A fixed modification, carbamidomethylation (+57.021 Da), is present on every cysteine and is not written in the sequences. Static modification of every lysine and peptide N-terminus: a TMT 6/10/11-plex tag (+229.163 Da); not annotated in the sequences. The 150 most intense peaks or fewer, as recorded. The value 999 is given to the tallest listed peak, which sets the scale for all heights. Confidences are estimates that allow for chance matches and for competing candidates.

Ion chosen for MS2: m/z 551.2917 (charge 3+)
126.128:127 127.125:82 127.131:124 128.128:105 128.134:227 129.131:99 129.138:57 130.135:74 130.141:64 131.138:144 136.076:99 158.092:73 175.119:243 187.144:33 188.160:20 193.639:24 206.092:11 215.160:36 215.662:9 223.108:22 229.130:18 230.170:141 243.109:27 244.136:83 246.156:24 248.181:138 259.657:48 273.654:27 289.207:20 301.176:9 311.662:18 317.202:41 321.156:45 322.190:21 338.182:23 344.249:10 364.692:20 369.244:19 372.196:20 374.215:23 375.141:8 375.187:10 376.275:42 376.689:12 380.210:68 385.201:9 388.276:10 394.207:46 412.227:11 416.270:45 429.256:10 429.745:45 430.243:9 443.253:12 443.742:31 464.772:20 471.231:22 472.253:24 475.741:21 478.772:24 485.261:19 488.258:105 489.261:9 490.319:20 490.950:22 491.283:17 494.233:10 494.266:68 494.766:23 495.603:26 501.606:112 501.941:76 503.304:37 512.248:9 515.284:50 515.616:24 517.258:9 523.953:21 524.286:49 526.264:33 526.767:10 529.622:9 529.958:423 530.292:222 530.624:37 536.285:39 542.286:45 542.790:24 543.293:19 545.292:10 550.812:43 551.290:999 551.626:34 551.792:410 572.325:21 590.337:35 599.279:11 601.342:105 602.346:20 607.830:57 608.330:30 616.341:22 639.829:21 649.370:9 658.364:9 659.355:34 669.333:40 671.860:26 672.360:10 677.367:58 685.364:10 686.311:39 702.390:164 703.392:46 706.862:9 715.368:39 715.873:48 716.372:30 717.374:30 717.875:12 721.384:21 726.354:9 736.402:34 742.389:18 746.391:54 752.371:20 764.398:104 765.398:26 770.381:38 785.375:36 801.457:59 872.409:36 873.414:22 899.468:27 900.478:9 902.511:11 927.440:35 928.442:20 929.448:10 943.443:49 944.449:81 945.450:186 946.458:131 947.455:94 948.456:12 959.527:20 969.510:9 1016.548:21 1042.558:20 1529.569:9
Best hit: RCM[Oxidation]GTVTLNQAR
How sure: 0.99
Mods: oxidation on M3; Formula: C63[13C]4H119N22[15N]O21S2; Calculated monoisotopic mass: 1650.8497 Da; Error: +2.2 ppm; Intensity explained: 50%; From protein: Cathelicidin antimicrobial peptide (CAMP, P49913); Species: Homo sapiens
Identified fragments:
175.119: y1+
246.156: y2+
374.215: y3+
488.258: y4+
601.342: y5+
301.176: y5++
702.390: y6+
801.457: y7+
902.511: y8+
959.527: y9+
193.639: b1++
273.654: b2++
475.741: b6++
526.264: b7++
639.829: b9++
158.092: y1-NH3+
229.130: y2-NH3+
471.231: y4-NH3+
685.364: y6-NH3+
1042.558: y10-CH4SO+
517.258: b7-H2O++
529.958: prec-CH4SO+++
545.292: prec-H2O+++
551.290: prec+++
230.170: tag ion
126.128: reporter ion
127.125: reporter ion
127.131: reporter ion
128.128: reporter ion
128.134: reporter ion
129.131: reporter ion
129.138: reporter ion
130.135: reporter ion
130.141: reporter ion
131.138: reporter ion
489.261: y4+ 13C
526.767: b7++ 13C
530.292: prec-CH4SO+++ 13C
530.624: prec-CH4SO+++ 13C2
551.626: prec+++ 13C
602.346: y5+ 13C
703.392: y6+ 13C

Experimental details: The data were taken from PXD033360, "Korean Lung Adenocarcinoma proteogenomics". Sample source (organism): Homo sapiens. Sample details: material: lung tissue; clinical group: never-smoker lung adenocarcinoma without EGFR or ALK alteration; extract: tryptic peptides, high-pH reversed-phase fraction, global proteome; fraction: 7. The sample was digested using trypsin. The instrument in this experiment was Q Exactive; ions were fragmented by HCD.